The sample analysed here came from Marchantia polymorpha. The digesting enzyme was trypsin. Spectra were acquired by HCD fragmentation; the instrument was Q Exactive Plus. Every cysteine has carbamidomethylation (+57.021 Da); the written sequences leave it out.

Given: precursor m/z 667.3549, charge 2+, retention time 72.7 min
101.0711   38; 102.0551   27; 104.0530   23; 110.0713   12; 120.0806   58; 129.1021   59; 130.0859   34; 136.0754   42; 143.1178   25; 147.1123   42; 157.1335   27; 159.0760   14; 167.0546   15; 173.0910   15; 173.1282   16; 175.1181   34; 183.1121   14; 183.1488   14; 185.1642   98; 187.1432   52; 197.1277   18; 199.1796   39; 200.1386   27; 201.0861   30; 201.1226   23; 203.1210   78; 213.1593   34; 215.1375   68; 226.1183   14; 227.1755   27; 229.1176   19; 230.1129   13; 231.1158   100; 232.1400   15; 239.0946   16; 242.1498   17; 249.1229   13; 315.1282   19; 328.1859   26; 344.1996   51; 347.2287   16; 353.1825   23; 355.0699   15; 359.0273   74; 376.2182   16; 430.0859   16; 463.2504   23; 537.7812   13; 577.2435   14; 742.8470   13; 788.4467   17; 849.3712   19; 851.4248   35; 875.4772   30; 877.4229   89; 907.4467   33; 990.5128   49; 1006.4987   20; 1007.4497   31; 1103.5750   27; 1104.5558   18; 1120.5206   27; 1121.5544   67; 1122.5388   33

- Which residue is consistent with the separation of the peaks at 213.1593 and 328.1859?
  gap=115.0266; residue=aspartate (D); residue mass=115.0269

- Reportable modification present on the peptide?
  No, none.

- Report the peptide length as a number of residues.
  Residue count: 12.

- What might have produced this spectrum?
    VLDMSAQLETVK [99%]

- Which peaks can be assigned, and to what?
  imm. Q = 101.0711 | imm. E = 102.0551 | imm. M = 104.0530 | y1-H2O = 129.1021 | y1-NH3 = 130.0859 | y1 = 147.1123 | a2 = 185.1642 | b2 = 213.1593 | b3 = 328.1859 | y3 = 347.2287 | y7 = 788.4467 | y8 = 875.4772 | y10 = 1121.5544

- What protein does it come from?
  AMP-dependent synthetase/ligase domain-containing protein (AXG93_4689s1420, A0A176WMJ8), residues 335 to 346; number of other genes with the same peptide: 1.

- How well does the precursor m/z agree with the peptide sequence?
  By calculation the m/z is 667.3552, which means an error of -0.5 ppm.